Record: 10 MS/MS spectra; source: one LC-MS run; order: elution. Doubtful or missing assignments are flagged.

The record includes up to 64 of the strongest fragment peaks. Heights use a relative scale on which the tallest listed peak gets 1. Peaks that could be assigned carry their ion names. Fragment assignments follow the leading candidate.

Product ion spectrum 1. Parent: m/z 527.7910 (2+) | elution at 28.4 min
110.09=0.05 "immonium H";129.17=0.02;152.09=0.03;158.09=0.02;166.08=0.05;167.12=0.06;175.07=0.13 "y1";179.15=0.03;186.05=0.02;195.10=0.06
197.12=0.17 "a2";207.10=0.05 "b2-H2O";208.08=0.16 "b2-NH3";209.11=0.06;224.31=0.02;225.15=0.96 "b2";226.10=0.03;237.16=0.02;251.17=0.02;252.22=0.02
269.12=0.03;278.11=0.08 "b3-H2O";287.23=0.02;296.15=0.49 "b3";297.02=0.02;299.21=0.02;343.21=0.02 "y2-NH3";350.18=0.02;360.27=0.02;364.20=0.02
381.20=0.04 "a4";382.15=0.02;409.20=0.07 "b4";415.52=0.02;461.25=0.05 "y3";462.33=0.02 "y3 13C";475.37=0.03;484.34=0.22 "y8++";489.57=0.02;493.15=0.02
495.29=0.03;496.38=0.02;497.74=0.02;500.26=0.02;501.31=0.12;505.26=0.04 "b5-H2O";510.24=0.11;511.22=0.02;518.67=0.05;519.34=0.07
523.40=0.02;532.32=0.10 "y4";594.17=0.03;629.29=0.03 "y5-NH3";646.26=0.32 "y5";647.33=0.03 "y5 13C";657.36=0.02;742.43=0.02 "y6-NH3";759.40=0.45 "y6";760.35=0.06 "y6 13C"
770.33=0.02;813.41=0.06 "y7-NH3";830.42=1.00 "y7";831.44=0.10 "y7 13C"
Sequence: SHALNATK[Carbamidomethyl]R
Reliability: fairly confident
Monoisotopic mass: 1053.5679 Da
Bonds covered: 7 of 8
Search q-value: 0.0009
Residues the ladder does not order: T7-K8

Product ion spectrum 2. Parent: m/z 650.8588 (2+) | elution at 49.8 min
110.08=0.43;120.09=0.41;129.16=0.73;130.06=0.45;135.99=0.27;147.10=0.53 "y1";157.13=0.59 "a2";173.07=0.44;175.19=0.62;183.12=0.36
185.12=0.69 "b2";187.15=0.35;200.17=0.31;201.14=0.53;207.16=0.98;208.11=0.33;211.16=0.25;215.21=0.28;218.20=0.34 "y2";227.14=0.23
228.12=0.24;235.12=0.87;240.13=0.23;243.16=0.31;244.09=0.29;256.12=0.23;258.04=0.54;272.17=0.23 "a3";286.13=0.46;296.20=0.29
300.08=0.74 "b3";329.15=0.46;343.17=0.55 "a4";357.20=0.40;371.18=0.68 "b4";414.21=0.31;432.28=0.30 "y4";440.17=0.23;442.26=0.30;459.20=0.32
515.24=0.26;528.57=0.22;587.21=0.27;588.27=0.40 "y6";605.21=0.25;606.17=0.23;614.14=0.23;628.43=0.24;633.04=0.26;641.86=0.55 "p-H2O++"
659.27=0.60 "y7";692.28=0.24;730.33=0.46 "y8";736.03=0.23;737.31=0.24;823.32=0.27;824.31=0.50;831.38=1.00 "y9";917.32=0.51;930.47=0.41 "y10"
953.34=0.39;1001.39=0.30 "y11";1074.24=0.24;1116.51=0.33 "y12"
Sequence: IADAVTAAGVDVAK
Reliability: confident
Monoisotopic mass: 1299.7034 Da
Bonds covered: 10 of 13
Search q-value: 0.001
Residues the ladder does not order: I1-A2, G9-V10, D11-V12

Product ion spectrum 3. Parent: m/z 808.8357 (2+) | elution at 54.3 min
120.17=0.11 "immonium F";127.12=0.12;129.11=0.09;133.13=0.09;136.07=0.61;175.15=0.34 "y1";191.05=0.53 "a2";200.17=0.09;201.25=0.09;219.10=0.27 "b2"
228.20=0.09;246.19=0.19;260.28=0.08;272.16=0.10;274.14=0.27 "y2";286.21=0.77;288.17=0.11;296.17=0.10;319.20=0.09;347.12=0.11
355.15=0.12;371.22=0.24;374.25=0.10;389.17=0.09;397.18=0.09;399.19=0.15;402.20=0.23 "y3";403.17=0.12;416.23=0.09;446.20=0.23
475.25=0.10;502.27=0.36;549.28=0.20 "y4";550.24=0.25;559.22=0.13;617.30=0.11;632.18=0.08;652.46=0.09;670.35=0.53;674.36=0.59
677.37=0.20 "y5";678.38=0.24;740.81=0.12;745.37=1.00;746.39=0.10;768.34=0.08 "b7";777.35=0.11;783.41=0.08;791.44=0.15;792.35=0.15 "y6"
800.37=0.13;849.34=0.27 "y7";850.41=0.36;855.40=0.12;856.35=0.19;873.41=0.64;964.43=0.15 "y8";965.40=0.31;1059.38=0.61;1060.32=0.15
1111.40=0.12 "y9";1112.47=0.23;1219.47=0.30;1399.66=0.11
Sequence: M[Oxidation]AN[Deamidated]GDFDGDQFQVR
Reliability: leaning
Also possible: M[Oxidation]ANGDFDGDQFQ[Deamidated]VR, doubtful; M[Oxidation]ANGDFDGDQ[Deamidated]FQVR, doubtful
These differ only in where the modification sits.
Taxon: Salmonella phage

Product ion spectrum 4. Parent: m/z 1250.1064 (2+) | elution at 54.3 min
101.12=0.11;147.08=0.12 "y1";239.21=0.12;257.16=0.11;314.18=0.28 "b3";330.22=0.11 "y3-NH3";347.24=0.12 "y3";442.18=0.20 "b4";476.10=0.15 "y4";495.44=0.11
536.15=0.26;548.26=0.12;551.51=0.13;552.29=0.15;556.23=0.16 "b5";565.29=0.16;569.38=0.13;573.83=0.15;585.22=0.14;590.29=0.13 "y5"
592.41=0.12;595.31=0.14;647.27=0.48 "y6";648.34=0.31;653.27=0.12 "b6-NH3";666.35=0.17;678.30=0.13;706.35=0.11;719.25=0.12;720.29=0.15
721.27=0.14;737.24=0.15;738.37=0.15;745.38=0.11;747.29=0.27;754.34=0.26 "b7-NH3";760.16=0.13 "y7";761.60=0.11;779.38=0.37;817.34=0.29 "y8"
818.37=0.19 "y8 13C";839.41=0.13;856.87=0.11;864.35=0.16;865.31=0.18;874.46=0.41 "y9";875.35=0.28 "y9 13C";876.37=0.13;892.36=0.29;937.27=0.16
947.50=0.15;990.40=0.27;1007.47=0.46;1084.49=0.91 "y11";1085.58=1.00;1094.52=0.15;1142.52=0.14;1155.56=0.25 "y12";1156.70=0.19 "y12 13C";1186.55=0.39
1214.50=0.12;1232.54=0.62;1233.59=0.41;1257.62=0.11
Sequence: NAQQNNTQTQDTAPLGGLGNETVK
Reliability: confident
Monoisotopic mass: 2498.1997 Da
Bonds covered: 13 of 23
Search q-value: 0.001
Taxon: Salmonella phage
Residues the ladder does not order: N1-Q3, N6-T12, P14-L15, T22-V23

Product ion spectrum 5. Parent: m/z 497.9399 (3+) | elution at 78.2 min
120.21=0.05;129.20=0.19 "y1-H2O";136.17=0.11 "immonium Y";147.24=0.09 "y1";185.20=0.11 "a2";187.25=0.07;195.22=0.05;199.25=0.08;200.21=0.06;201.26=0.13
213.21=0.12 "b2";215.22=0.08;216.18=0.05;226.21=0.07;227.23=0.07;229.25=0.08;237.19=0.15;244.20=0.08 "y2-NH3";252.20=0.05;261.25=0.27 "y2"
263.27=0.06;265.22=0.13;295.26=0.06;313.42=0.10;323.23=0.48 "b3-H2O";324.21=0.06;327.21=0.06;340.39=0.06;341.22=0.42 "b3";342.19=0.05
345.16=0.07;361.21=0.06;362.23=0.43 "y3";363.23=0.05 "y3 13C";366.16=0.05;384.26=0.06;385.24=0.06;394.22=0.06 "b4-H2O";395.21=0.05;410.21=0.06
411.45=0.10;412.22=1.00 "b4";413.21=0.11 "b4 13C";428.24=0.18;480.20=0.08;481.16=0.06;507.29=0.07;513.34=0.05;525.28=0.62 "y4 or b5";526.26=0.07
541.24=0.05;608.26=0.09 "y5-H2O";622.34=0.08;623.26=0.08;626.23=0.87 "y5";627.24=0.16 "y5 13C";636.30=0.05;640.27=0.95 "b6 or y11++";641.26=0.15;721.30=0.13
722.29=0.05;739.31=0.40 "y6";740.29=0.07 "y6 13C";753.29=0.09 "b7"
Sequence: [Delta:H(2)C(2)]-VSQALDILTYTNK
Reliability: fairly confident
Monoisotopic mass: 1490.7981 Da
Bonds covered: 8 of 12
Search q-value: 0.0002
Residues the ladder does not order: V1-S2, L5-I7, T9-Y10

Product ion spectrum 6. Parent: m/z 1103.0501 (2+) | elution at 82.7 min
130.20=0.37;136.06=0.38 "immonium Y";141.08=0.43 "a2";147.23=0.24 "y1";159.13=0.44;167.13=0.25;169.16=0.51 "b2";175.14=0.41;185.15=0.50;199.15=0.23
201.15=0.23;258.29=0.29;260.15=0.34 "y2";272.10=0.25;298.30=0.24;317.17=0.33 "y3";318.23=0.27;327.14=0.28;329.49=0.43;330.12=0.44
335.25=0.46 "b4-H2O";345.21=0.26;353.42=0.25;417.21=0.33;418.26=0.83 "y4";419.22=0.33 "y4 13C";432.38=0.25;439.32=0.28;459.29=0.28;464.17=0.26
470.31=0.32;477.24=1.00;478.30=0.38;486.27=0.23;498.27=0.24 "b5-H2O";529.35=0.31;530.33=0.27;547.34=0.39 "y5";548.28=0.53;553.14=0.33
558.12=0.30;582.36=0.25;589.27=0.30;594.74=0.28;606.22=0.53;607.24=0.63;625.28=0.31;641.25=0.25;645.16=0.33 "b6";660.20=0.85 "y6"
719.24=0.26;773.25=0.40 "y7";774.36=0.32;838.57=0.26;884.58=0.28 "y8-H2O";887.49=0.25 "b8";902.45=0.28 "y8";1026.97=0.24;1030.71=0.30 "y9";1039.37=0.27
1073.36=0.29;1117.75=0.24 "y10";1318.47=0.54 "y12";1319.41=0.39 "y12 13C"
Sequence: [Delta:H(2)C(2)]-AAPSYEELSNSQELLETGIK
Reliability: fairly confident
Monoisotopic mass: 2204.0849 Da
Bonds covered: 13 of 19
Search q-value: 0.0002
Residues the ladder does not order: A1-A2, P3-E6, E7-L8, S9-N10

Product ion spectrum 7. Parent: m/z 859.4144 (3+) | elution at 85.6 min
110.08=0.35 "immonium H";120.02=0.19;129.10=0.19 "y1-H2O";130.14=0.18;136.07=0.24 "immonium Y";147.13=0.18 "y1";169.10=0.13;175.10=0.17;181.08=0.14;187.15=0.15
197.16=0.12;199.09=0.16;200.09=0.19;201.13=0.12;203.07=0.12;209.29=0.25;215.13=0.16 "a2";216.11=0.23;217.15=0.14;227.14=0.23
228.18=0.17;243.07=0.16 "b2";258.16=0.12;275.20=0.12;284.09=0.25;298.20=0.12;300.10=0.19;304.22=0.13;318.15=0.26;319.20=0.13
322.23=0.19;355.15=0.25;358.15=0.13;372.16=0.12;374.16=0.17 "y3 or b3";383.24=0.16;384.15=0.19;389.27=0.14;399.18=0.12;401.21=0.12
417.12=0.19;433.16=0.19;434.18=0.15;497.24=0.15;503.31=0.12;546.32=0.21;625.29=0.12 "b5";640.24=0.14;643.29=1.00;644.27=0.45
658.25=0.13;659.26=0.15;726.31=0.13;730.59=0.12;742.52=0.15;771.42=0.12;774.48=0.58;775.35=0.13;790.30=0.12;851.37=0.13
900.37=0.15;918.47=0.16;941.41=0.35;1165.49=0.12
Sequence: ELMNHYTESGYSQSVVYRGNIK isolated at M+1
Reliability: doubtful

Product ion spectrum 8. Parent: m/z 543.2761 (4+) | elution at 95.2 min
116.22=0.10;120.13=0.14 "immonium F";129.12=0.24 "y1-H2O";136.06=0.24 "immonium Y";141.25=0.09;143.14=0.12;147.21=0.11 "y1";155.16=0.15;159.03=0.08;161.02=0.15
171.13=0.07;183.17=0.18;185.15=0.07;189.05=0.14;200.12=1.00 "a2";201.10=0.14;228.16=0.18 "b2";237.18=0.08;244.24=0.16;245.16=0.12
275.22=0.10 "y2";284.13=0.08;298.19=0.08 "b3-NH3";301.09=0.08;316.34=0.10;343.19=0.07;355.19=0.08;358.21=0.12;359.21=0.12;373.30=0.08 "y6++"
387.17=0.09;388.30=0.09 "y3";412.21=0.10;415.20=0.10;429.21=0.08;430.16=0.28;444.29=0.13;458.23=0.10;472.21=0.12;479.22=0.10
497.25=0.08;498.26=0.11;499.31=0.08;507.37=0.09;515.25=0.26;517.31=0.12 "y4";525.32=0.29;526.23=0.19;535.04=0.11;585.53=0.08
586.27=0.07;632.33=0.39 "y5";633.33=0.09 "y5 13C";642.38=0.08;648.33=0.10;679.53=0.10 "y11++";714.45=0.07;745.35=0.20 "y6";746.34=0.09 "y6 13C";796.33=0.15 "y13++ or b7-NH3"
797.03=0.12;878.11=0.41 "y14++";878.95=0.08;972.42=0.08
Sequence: NISTYAM[Dioxidation]HFTNLLDELKK
Reliability: fairly confident
Monoisotopic mass: 2169.0776 Da
Bonds covered: 9 of 17
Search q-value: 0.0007
Taxon: Salmonella phage
Residues the ladder does not order: N1-I2, S3-T4, Y5-M7, H8-L12

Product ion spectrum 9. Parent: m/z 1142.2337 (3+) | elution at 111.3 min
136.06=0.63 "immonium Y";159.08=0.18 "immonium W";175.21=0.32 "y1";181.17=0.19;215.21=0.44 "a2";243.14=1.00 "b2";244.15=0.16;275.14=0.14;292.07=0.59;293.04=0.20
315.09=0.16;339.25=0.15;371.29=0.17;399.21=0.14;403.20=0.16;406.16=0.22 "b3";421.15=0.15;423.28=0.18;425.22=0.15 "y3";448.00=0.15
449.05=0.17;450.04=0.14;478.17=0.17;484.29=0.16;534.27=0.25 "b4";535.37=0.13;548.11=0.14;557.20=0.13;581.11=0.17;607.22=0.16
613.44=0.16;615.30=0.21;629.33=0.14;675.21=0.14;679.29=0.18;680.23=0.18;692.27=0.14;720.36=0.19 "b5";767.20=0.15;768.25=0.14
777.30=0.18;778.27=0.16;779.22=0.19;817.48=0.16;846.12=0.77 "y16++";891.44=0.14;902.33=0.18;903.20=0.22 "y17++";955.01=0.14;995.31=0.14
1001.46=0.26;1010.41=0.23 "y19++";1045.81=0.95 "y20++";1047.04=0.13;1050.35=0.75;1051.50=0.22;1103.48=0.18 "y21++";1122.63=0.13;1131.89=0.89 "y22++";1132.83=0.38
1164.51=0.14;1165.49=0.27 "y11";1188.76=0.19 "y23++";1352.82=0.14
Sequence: LEYQWTNNIGDANTIGTRPDN[Deamidated]GLLSVGVSYR
Reliability: leaning
Also possible: LEYQWTNNIGDAN[Deamidated]TIGTRPDNGLLSVGVSYR, doubtful
These differ only in where the modification sits.

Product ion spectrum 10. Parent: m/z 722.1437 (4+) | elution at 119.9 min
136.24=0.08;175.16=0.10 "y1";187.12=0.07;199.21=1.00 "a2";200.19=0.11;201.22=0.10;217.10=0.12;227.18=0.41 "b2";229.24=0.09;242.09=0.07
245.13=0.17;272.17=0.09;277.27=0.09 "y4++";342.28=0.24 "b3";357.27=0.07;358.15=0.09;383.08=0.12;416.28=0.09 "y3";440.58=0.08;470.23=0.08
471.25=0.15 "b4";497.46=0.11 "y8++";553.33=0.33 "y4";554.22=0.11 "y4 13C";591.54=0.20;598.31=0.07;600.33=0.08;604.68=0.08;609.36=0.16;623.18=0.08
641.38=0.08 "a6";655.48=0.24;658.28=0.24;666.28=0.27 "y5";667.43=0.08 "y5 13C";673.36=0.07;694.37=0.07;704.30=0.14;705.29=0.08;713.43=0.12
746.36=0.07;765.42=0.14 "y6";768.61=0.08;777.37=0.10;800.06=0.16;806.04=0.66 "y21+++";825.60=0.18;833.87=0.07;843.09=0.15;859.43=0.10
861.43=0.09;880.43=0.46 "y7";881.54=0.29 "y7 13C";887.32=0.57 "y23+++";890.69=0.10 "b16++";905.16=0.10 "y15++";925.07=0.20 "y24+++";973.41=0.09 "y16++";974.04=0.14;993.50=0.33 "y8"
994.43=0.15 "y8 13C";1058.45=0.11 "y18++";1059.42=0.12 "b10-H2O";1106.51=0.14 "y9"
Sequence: ILDEPTTGLHFADIQQLLDVLHQLR
Reliability: confident
Monoisotopic mass: 2884.5447 Da
Bonds covered: 15 of 24
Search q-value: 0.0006
Residues the ladder does not order: P5-T7, G8-L9, F11-Q16, Q23-L24

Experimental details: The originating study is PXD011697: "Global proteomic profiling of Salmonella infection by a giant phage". The specimen is from Salmonella phage SPN3US. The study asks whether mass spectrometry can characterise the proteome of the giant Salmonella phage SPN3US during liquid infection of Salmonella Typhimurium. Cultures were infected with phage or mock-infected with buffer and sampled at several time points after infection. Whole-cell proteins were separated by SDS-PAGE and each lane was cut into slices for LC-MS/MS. Experimental condition: material: cells; medium: M9CA medium with glucose. The sample was digested using trypsin. The spectra were recorded on Orbitrap Fusion Lumos. Fragment tolerance: 0.5 m/z.